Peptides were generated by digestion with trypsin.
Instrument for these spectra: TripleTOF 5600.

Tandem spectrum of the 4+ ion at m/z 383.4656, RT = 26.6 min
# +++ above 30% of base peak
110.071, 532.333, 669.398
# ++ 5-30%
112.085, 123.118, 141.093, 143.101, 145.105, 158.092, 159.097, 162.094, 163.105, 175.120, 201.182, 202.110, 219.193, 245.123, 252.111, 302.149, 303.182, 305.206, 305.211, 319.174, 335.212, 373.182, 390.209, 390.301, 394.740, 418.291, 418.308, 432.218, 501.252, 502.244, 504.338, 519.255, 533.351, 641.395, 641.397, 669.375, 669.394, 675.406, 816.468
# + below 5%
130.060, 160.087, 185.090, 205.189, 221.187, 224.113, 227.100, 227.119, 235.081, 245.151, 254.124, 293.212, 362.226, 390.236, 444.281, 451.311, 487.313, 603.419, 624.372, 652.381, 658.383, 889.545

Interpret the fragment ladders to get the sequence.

Taking the precursor at m/z 383.4656 with its charge of 4+, we get a neutral mass of 1529.833 Da.

y series, C-terminal end first, starting from the mass of water plus a proton (19.018):
y1 175.120: +156.102 = R
y3 319.174: +144.054 = a gap that fits G + S (order open)
y4 390.209: +71.035 = A
y5 519.255: +129.046 = E
Last y ion to whole peptide (MH+): 1011.59 = an unresolved gap

b series, read from the N-terminus, starting from a proton (1.007):
b1 418.291: +417.284 = L/I with the terminal +304.21
b2 532.333: +114.042 = N
b3 669.398: +137.065 = H
b4 816.468: +147.070 = F

From b 816.468, y 519.255 and the neutral mass: 196.12 = a gap that fits P + V (order open)

What the steps support is [+304.2054]-LNHF<196.12>EA<144.054>R; they leave the rest open. Leu and Ile weigh the same, so both are written L.

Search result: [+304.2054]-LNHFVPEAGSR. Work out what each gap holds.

VP accounts for the 196.12 gap (calc. 196.121).
GS accounts for the 144.054 gap (calc. 144.053).
Calculated mass 1529.826 Da; observed 1529.833 Da.

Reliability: confident
Matched peaks: 110.071 -> imm(H) | 158.092 -> y1-NH3 | 160.087 -> y3²⁺ | 175.120 -> y1 | 224.113 -> int(NH-CO) | 245.123 -> y2-NH3 | 252.111 -> int(NH) | 302.149 -> y3-NH3 | 305.211 -> cleaved tag | 319.174 -> y3 | 373.182 -> y4-NH3 | 390.209 -> y4 | 390.301 -> a1 | 418.291 -> b1 | 504.338 -> a2 | 519.255 -> y5 | 532.333 -> b2 | 641.397 -> a3 | 652.381 -> b3-NH3 | 669.398 -> b3 | 816.468 -> b4